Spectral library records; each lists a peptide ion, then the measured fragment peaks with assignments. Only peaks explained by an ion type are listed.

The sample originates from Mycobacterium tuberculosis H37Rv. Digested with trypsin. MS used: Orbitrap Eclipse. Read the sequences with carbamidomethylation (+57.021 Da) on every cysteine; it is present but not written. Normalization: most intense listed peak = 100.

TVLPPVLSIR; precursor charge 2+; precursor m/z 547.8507
169.134	4	PV-CO internal
173.128	50	a2
175.119	4	y1
183.149	7	LP-CO internal
197.128	3	PV internal
201.123	40	b2
211.144	4	LP internal
294.182	2	PPV internal
314.208	5	b3
342.724	19	y6 2+
375.235	2	y3
391.251	100	y7 2+
407.267	1	VLPP internal
447.791	2	y8 2+
488.320	7	y4
494.297	1	PPVLS internal
587.388	5	y5
684.441	53	y6
764.467	4	y7-NH3
781.493	100	y7
894.577	29	y8
Probability correct: 0.99